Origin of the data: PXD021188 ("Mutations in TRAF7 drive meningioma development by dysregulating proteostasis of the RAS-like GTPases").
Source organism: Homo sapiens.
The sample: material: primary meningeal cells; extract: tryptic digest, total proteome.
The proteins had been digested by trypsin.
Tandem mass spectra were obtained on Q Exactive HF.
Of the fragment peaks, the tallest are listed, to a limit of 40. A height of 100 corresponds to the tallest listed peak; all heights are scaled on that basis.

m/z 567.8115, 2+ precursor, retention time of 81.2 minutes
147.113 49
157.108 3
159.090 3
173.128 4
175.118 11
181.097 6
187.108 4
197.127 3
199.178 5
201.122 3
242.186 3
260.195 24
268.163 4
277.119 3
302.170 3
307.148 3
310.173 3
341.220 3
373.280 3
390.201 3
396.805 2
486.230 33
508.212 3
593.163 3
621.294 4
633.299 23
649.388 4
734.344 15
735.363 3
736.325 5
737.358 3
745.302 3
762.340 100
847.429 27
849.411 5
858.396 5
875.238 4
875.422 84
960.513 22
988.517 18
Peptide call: RDVDFELIK
Assignment confidence: 99%
Mods: none
Chemical formula: C51H83N13O16
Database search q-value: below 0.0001
Protein's organism: Homo sapiens
Neutral mass: 1133.608 Da
Residues whose order the peaks leave open: R1-D4
Interpreted peaks:
ion	m/z
y1	147.113
y2-H2O	242.186
y2	260.195
int FE	277.119
y3	373.280
int FEL	390.201
b4	486.230
b5	633.299
y5	649.388
a6	734.344
b6	762.340
a7	847.429
b7-NH3	858.396
b7	875.422
a8	960.513
b8	988.517